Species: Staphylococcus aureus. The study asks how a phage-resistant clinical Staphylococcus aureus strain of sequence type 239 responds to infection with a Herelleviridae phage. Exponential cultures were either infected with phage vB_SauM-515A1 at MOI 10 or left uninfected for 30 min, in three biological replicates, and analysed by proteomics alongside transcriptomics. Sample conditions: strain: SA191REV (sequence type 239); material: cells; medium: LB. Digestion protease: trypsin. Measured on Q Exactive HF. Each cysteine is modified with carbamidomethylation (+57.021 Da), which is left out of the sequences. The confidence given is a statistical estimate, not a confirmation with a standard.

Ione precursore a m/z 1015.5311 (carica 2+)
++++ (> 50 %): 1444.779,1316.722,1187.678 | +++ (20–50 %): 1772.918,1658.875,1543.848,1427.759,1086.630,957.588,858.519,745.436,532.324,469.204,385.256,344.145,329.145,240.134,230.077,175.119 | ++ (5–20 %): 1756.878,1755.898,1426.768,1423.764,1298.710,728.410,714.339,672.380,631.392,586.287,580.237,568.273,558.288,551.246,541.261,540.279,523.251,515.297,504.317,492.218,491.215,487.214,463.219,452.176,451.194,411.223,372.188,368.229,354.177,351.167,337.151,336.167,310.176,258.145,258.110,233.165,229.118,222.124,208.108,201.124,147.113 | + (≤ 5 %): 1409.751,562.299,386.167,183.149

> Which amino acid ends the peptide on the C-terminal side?
R, arginine.

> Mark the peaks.
  175.119 y1
  385.256 y3
  532.324 y4
  631.392 y5
  745.436 y6
  858.519 y7
  957.588 y8
  1086.630 y9
  1187.678 y10
  1316.722 y11
  1444.779 y12
  1543.848 y13
  1658.875 y14
  1772.918 y15
  258.145 b2
  372.188 b3
  487.214 b4
  586.287 b5
  714.339 b6
  368.229 y3-NH3
  515.297 y4-NH3
  728.410 y6-NH3
  1298.710 y11-H2O
  1426.768 y12-H2O
  1427.759 y12-NH3
  1755.898 y15-NH3
  240.134 b2-H2O
  354.177 b3-H2O
  469.204 b4-H2O
  568.273 b5-H2O
  558.288 a5
  201.124 EV-CO internal
  229.118 EV internal
  230.077 ND internal
  258.110 QE internal
  329.145 NDV internal

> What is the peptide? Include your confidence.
{"EKNDVQETEVINVFPIR": "99%"}

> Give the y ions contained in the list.
y1, y3, y4, y5, y6, y7, y8, y9, y10, y11, y12, y13, y14 and y15.

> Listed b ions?
b2, b3, b4, b5 and b6.

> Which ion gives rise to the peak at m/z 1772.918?
The peak at m/z 1772.918 is y15: the last 15 residues (NDVQETEVINVFPIR), charge 1+.